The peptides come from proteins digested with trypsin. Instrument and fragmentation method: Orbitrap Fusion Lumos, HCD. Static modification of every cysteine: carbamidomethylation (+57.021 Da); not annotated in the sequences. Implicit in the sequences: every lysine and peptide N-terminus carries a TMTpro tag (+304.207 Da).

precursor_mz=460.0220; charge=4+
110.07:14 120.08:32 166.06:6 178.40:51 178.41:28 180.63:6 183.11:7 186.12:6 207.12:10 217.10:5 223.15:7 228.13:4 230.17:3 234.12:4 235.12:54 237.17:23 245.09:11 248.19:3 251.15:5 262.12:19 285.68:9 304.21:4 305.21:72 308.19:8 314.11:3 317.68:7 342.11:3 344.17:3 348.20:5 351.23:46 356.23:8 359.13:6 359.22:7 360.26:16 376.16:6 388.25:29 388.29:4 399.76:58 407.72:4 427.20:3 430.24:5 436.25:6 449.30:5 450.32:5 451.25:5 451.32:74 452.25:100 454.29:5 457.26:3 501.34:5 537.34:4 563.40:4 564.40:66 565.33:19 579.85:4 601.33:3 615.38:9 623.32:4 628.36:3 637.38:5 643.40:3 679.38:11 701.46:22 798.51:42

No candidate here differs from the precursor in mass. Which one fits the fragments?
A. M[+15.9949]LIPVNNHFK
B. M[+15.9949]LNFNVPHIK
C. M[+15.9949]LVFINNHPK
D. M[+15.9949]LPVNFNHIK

B, i.e. M[+15.9949]LNFNVPHIK.

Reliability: 0.99
Assignments: 452.25 [b1], 451.32 [y1], 305.21 [cleaved tag], 564.40 [y2], 399.76 [y4++], 235.12 [internal PH], 351.23 [y3++], 798.51 [y4], 120.08 [imm F], 701.46 [y3], 262.12 [internal NF], 565.33 [b2], 110.07 [imm H], 679.38 [b3], 207.12 [internal PH-CO], 615.38 [b3-CH4SO], 223.15 [internal HI-CO], 376.16 [internal NFN], 251.15 [internal HI], 501.34 [b2-CH4SO], 348.20 [internal PHI], 449.30 [y5++], 228.13 [internal LN], 579.85 [y7++], 234.12 [internal NF-CO], 537.34 [a2], 628.36 [y8-NH3++]